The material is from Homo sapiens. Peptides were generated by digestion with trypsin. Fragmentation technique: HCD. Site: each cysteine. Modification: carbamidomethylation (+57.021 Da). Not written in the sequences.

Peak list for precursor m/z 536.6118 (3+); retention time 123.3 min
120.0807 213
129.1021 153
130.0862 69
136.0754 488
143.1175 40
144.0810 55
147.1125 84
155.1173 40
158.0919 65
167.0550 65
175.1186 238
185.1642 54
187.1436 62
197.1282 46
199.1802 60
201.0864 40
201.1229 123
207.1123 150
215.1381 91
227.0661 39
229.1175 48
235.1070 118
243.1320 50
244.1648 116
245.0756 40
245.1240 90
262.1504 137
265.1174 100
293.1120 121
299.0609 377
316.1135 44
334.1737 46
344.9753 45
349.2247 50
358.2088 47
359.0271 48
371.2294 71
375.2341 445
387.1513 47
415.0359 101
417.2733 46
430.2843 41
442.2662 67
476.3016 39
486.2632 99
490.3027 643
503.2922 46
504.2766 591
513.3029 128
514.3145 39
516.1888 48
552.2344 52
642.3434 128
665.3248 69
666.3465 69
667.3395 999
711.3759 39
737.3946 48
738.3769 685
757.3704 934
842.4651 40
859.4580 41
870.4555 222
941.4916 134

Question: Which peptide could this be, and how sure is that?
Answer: KLEAAEDIAYQ(deam)LSR - 0.99

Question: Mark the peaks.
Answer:
- 667.3395: y5
- 757.3704: b7
- 738.3769: y6
- 504.2766: y4
- 136.0754: imm(Y)
- 375.2341: y3
- 175.1186: y1
- 870.4555: b8
- 207.1123: internal-AY-CO
- 262.1504: y2
- 941.4916: b9
- 642.3434: b6
- 513.3029: b5
- 201.1229: internal-LS
- 293.1120: internal-YQ(deam)
- 235.1070: internal-AY
- 265.1174: internal-YQ(deam)-CO
- 486.2632: y4-H2O
- 215.1381: internal-LE-CO
- 245.1240: y2-NH3
- 371.2294: b3
- 665.3248: b12-NH3(2+)
- 442.2662: b4
- 158.0919: y1-NH3
- 243.1320: internal-LE
- 229.1175: internal-DI
- 387.1513: internal-AAED
- 358.2088: y3-NH3
- 334.1737: y5(2+)
- 316.1135: internal-AED
- 245.0756: internal-ED
- 842.4651: a8
- 201.0864: internal-EA
- 227.0661: internal-ED-H2O

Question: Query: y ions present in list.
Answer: y1, y2, y3, y4, y5 and y6.

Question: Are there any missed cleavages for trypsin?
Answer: Cleavage did not occur after K1; the total is 1.

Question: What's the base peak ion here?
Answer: At m/z 667.3395: y5, corresponding to the last 5 residues (YQLSR), charge 1+.